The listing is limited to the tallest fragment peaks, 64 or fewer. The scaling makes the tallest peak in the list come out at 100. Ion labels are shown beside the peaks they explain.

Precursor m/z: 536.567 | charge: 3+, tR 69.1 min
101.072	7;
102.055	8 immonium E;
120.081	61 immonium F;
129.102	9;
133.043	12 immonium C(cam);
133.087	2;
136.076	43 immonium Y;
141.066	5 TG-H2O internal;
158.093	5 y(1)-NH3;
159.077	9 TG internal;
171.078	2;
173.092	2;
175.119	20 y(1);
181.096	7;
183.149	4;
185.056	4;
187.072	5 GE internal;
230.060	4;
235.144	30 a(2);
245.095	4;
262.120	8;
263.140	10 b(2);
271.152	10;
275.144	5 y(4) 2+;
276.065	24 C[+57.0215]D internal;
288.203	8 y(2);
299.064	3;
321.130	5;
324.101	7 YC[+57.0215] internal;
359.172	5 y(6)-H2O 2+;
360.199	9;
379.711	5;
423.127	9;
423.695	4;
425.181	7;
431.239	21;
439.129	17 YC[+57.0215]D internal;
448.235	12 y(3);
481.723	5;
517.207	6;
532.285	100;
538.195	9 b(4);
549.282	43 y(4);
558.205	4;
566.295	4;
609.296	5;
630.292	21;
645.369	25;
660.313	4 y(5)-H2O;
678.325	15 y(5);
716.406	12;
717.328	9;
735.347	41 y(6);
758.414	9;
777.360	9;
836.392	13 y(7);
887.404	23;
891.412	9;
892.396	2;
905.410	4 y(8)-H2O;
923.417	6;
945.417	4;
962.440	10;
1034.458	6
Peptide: VYC[+57.0215]DFSTGETC[+57.0215]IR
Confidence: secure, 99%
PTMs: carbamidomethylation on C3 and carbamidomethylation on C11; Molecular formula: C67H102N18O24S2; Share of listed intensity explained: 51%; Bond coverage: 9 of 12; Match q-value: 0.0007; Precursor neutral mass: 1606.679 Da; Residues the ladder does not order: V1-Y2, C3-D4, F5-S6
Apparently also in the isolation window: LPM[+15.9949]SGQFNAITAQGR (3+, m/z 536.27): 360.199 y(3); 431.239 y(4); 532.285 y(5); 630.292 b(6); 645.369 y(6); 716.406 y(7); 777.360 b(7); 962.440 b(9)

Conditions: Proteolysis was carried out with trypsin. These spectra were measured on Q Exactive.